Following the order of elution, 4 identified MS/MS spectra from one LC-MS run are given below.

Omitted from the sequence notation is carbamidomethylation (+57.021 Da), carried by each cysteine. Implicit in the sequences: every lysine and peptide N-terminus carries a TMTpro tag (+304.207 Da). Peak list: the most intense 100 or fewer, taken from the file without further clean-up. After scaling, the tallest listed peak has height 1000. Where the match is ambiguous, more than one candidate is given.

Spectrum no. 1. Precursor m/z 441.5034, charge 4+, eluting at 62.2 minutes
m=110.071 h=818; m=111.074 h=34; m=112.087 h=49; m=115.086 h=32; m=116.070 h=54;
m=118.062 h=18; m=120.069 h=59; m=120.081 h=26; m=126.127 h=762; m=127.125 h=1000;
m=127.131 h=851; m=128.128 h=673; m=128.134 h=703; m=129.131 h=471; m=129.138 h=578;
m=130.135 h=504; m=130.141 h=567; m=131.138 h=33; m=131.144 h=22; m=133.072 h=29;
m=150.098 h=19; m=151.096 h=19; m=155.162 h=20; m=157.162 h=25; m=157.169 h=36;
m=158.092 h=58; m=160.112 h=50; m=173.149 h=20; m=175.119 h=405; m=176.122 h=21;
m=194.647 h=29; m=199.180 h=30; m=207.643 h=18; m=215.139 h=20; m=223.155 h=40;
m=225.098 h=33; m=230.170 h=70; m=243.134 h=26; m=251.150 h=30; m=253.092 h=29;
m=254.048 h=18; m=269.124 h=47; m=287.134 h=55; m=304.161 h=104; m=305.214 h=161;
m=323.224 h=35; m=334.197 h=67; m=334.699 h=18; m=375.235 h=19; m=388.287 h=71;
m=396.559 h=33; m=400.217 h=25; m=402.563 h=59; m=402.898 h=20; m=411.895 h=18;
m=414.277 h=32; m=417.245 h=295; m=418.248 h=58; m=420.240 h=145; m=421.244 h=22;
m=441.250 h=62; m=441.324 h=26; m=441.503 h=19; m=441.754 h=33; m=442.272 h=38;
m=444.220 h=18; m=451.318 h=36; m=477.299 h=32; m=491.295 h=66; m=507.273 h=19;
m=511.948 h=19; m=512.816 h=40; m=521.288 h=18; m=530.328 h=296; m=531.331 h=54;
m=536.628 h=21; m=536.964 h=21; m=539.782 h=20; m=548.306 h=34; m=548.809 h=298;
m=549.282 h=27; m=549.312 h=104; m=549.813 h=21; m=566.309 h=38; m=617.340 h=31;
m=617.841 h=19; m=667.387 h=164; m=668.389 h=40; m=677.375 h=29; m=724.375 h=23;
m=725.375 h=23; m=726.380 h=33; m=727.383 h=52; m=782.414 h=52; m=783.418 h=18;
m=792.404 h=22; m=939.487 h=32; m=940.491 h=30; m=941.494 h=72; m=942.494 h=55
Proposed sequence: DEKDHLIER (99%)
Molecular formula: C64[13C]14H129N17[15N]4O24
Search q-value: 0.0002
Source protein: Huntingtin-interacting protein 1 (HIP1, O00291)
Fragment assignments:
ion	m/z
immonium H	110.071
immonium H isotope	111.074
immonium R-NH3	112.087
reporter ion	126.127
reporter ion	127.125
reporter ion	127.131
reporter ion	128.128
reporter ion	128.134
reporter ion	129.131
reporter ion	129.138
reporter ion	130.135
reporter ion	130.141
reporter ion	131.138
reporter ion	131.144
y1-NH3	158.092
y1	175.119
y1 isotope	176.122
int. IE-CO	215.139
int. HL-CO	223.155
int. DH-CO	225.098
int. IE	243.134
int. HL	251.150
int. DH	253.092
y2-NH3	287.134
y2	304.161
intact tag	305.214
y5++	334.197
y5++ isotope	334.699
y3-NH3	400.217
b5+++	411.895
y3	417.245
y3 isotope	418.248
b1	420.240
b1 isotope	421.244
parent++++	441.503
parent++++ isotope	441.754
b3++	491.295
a2	521.288
y4	530.328
y4 isotope	531.331
b4++	548.809
b2	549.282
b4++ isotope	549.312
b4++ 2nd isotope	549.813
b5++	617.340
b5++ isotope	617.841
y5	667.387
y5 isotope	668.389
int. EKD	677.375
y6	782.414
y6 isotope	783.418

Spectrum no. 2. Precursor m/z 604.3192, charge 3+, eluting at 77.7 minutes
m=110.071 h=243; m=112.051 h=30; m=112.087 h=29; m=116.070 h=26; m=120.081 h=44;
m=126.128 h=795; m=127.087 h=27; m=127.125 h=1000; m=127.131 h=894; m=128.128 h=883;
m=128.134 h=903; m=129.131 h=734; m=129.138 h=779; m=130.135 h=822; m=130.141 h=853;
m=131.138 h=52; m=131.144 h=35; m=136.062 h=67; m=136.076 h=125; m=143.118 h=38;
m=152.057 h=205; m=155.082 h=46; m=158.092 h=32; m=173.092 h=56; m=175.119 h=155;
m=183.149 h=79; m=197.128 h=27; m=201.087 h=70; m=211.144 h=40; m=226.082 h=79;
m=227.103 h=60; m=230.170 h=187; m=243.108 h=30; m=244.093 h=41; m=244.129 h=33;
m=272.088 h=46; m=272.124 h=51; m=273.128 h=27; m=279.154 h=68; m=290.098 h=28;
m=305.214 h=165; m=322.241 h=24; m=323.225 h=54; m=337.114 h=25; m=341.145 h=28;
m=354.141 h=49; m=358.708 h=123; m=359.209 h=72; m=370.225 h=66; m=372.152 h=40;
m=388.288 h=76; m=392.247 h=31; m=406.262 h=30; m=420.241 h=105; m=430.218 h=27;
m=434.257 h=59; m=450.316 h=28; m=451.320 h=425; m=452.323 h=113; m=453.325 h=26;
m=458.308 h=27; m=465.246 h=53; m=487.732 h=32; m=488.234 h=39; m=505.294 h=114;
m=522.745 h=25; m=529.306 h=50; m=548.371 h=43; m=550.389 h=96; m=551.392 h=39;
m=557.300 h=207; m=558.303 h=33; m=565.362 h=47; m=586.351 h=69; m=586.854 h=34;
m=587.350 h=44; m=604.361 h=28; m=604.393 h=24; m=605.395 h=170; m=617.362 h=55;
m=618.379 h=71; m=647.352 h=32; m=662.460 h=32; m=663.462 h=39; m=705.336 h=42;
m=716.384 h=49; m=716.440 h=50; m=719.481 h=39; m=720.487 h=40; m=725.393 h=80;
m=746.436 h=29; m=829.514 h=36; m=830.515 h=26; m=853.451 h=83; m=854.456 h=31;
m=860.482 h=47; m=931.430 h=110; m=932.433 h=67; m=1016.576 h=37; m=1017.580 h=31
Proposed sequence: DHPLLPEAEACVR (99%)
Molecular formula: C72[13C]7H128N20[15N]2O24S
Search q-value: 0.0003
Source protein: F-box DNA helicase 1 (FBH1, Q8NFZ0)
Fragment assignments:
ion	m/z
immonium H	110.071
immonium R-NH3	112.087
reporter ion	126.128
reporter ion	127.125
reporter ion	127.131
reporter ion	128.128
reporter ion	128.134
reporter ion	129.131
reporter ion	129.138
reporter ion	130.135
reporter ion	130.141
reporter ion	131.138
reporter ion	131.144
y1-NH3	158.092
y1	175.119
int. AEA	272.124
b2++	279.154
intact tag	305.214
a1	392.247
b1	420.241
y4-NH3	488.234
a2	529.306
b2	557.300
b2 isotope	558.303
y6	705.336
y8	931.430
y8 isotope	932.433
Probable second peptide in the scan: EALQNVHEEVALR, 3+, precursor 604.67. Ions: y4 458.308, b2 505.294, y5 587.350, b3 618.379, b4 746.436, y7 853.451, b5 860.482

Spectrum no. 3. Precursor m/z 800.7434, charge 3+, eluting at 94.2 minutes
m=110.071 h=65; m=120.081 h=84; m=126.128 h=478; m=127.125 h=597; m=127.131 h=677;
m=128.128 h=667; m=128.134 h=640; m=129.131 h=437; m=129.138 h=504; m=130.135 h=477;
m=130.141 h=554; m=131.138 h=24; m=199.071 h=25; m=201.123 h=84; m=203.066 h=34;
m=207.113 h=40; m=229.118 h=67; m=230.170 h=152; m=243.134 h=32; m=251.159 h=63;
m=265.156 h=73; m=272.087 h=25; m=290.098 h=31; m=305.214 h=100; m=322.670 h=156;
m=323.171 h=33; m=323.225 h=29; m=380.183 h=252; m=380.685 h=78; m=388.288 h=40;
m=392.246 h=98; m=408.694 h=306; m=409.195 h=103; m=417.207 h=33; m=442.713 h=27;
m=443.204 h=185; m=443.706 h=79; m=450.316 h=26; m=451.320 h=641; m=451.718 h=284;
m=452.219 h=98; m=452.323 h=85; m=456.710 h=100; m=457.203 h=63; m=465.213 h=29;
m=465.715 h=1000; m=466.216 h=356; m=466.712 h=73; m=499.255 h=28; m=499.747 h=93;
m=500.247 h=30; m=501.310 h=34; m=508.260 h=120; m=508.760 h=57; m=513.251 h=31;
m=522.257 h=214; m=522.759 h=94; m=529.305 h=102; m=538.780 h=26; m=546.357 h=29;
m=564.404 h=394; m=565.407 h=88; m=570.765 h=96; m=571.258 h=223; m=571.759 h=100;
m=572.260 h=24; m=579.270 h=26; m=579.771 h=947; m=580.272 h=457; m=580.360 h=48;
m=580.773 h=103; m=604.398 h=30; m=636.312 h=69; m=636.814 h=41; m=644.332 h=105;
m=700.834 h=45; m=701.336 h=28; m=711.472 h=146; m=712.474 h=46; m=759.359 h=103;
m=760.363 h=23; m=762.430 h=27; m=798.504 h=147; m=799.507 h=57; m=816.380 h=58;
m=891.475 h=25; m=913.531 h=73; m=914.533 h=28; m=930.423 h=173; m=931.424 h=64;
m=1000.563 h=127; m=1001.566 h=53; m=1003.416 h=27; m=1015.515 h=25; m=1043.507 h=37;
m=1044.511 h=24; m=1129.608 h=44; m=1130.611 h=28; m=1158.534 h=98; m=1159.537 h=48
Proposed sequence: SHDDGNIDLESDSFLK (99%)
Molecular formula: C91[13C]14H164N22[15N]4O37
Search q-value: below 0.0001
Source protein: Protein SON (SON, P18583)
Fragment assignments:
ion	m/z
immonium H	110.071
immonium F	120.081
reporter ion	126.128
reporter ion	127.125
reporter ion	127.131
reporter ion	128.128
reporter ion	128.134
reporter ion	129.131
reporter ion	129.138
reporter ion	130.135
reporter ion	130.141
reporter ion	131.138
int. ID-CO	201.123
int. SD	203.066
int. ID	229.118
int. LE	243.134
b2++	265.156
int. SDS-H2O	272.087
int. SDS	290.098
intact tag	305.214
b3++	322.670
b3++ isotope	323.171
b4++	380.183
b4++ isotope	380.685
b1	392.246
b5++	408.694
b5++ isotope	409.195
y1	451.320
y1 isotope	452.323
b6-H2O++	456.710
b6-NH3++	457.203
b6++	465.715
b6++ isotope	466.216
a2	501.310
b7-H2O++	513.251
b7++	522.257
b7++ isotope	522.759
b2	529.305
y2	564.404
y2 isotope	565.407
b8-H2O++	570.765
b8-NH3++	571.258
b8-NH3++ isotope	571.759
b8-NH3++ 2nd isotope	572.260
b8++	579.771
b8++ isotope	580.272
b8++ 2nd isotope	580.773
b9++	636.312
b9++ isotope	636.814
b3	644.332
b10++	700.834
b10++ isotope	701.336
y3	711.472
y3 isotope	712.474
b4	759.359
b4 isotope	760.363
y4	798.504
y4 isotope	799.507
b5	816.380
y5	913.531
y5 isotope	914.533
b6	930.423
b6 isotope	931.424
y6	1000.563
y6 isotope	1001.566
a7	1015.515
b7	1043.507
b7 isotope	1044.511
y7	1129.608
y7 isotope	1130.611
b8	1158.534
b8 isotope	1159.537

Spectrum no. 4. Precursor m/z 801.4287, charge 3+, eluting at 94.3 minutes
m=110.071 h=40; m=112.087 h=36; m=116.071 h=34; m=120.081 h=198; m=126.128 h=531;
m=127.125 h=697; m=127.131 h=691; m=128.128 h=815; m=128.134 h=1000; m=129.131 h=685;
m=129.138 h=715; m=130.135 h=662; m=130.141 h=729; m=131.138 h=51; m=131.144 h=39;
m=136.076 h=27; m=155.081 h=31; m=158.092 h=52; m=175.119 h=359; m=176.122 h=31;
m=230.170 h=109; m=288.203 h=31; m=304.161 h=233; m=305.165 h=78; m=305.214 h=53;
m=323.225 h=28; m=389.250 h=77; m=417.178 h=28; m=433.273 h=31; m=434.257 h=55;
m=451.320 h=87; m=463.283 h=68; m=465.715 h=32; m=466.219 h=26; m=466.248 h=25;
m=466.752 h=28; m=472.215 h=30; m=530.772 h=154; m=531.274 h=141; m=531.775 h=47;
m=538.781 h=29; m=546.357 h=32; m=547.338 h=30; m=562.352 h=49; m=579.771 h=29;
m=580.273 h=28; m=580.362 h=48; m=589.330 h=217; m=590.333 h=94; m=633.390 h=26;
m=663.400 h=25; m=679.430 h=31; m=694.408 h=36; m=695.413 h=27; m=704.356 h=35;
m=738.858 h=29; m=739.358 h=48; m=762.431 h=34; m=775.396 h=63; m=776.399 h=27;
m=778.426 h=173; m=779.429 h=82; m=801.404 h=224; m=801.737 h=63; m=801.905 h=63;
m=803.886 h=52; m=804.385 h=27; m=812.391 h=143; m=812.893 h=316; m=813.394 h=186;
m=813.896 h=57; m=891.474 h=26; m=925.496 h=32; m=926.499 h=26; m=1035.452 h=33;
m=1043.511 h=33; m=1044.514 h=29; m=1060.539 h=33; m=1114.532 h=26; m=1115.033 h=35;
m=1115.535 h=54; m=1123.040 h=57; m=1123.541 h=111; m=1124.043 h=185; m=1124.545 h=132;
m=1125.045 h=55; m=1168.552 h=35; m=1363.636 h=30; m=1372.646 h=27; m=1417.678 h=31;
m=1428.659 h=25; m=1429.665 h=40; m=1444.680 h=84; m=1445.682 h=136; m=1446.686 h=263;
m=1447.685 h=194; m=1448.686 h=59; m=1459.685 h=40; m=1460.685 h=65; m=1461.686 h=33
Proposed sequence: QLSEENANLQEYVEK (90%)
Molecular formula: C92[13C]14H170N22[15N]4O36
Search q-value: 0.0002
Source protein: Microtubule-associated tumor suppressor candidate 2 (MTUS2, Q5JR59)
Fragment assignments:
ion	m/z
reporter ion	126.128
reporter ion	127.125
reporter ion	127.131
reporter ion	128.128
reporter ion	128.134
reporter ion	129.131
reporter ion	129.138
reporter ion	130.135
reporter ion	130.141
reporter ion	131.138
reporter ion	131.144
immonium Y	136.076
intact tag	305.214
b1	433.273
y1	451.320
b2	546.357
y2-H2O	562.352
y2	580.362
b3	633.390
y3	679.430
b4	762.431
b5	891.474

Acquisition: Taxonomy: Homo sapiens. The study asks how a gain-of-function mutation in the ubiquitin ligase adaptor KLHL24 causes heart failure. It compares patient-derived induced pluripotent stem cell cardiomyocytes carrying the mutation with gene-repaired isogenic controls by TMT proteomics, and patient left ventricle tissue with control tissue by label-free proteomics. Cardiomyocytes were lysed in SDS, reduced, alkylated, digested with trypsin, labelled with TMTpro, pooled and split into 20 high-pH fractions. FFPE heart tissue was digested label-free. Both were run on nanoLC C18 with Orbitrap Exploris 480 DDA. Proteolysis: trypsin. The fragmentation method was HCD, and the measurements were made on Orbitrap Exploris 480.